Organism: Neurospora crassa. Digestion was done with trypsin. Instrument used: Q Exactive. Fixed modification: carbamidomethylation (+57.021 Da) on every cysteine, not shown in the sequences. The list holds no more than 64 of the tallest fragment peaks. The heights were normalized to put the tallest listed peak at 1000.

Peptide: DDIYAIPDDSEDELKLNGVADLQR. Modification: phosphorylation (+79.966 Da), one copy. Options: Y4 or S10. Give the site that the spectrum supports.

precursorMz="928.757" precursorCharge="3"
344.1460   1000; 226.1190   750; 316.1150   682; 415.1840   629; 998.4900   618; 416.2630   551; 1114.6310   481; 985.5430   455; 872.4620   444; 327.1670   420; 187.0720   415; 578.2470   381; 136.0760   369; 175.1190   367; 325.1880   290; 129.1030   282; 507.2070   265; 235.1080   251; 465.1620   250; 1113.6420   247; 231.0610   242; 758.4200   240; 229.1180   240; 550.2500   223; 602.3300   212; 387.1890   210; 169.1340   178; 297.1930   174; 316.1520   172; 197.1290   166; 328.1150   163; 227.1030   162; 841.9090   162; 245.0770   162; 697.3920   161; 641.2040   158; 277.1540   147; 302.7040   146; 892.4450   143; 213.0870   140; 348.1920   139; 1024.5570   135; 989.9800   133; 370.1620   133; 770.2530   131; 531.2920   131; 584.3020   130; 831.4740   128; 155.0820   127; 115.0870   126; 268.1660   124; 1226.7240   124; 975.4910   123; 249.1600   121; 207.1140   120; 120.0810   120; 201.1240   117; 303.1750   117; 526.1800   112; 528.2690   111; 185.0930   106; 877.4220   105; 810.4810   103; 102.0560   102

The answer is S10, corresponding to DDIYAIPDDS[+79.9663]EDELKLNGVADLQR. Take b4 at 507.2070 and b5 at 578.2470: this evidence fits S10 and not Y4.

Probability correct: 99%
Peak annotations: 344.1460 is b3; 998.4900 is y18-H3PO4 2+; 416.2630 is y3; 985.5430 is y9; 872.4620 is y8; 578.2470 is b5; 136.0760 is imm(Y); 175.1190 is y1; 507.2070 is b4; 1113.6420 is y10; 231.0610 is b2; 758.4200 is y7; 550.2500 is a5; 602.3300 is y5; 316.1520 is a3; 328.1150 is internal-PDD; 892.4450 is y16-H3PO4 2+; 348.1920 is internal-IYA; 531.2920 is y4; 1226.7240 is y11; 303.1750 is y2; 102.0560 is imm(E)